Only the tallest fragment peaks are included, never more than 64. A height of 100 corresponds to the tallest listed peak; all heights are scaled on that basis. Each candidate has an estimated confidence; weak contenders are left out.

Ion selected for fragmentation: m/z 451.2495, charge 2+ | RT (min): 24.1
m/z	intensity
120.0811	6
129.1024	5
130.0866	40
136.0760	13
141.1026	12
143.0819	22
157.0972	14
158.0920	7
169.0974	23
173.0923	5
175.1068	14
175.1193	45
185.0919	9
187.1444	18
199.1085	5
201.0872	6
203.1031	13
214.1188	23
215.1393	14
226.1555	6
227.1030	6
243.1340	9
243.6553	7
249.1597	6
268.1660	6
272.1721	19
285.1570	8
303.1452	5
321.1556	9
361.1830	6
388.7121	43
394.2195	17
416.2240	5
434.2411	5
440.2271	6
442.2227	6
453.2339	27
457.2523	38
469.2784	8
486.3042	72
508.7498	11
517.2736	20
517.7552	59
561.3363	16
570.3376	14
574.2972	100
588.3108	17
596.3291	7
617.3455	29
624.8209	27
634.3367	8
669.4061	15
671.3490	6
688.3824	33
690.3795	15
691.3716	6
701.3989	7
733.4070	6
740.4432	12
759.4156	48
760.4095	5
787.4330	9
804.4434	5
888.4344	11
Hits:
1. AAAAMPLTR [confident, 99%]
Monoisotopic mass: 900.4851 Da; Explained intensity: 28%; Backbone bonds with an ion: 5 of 8; Observed mass: 900.484 Da; Residues the ladder does not order: P6-T8
Peak assignments:
143.0819 b2
158.0920 y1-NH3
175.1193 y1
214.1188 b3
243.6553 y4²⁺
285.1570 b4
469.2784 y4-NH3
486.3042 y4
617.3455 y5
671.3490 y6-NH3
688.3824 y6
759.4156 y7

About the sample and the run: The sample comes from Moorella thermoacetica ATCC 39073. Sample details: strain: ATCC 39073. Protease used: trypsin. Precursors were fragmented using HCD; instrument: Orbitrap Fusion Lumos.